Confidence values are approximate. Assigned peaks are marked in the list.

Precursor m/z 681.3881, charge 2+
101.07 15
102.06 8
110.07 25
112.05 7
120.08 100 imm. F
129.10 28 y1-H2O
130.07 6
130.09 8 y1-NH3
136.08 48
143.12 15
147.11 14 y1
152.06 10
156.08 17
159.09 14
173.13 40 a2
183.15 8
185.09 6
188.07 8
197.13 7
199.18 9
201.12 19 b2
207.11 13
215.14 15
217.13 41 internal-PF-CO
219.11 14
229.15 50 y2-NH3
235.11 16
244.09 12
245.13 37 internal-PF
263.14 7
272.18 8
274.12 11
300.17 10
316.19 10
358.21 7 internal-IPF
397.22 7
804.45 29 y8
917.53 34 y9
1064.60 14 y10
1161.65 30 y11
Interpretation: SIPFLGSDISVVK
Probability: 0.90
Alternative assignments: n/a
Mods: none | Chemical formula: C63H104N14O19 | Calculated mass: 1360.7602 Da | Precursor mass error: +1.0 ppm | Explained intensity: 58% | Bonds covered: 5 of 12 | From protein: Saccharopine dehydrogenase-like oxidoreductase (Sccpdh, Q8R127) | Measured neutral mass: 1360.762 Da | Specificity: one end was not made by the enzyme

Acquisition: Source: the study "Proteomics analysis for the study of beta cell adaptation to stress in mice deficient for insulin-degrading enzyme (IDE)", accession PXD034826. The sample was obtained from Mus musculus. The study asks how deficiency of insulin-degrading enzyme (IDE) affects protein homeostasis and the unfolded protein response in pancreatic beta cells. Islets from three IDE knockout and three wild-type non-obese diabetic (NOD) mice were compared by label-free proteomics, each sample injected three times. Sample conditions: strain: NOD; material: pancreatic islets. The proteins underwent trypsin digestion. The mass spectrometer used for acquisition was timsTOF. Fragments with a clear isotope pattern were recalculated as singly charged ions.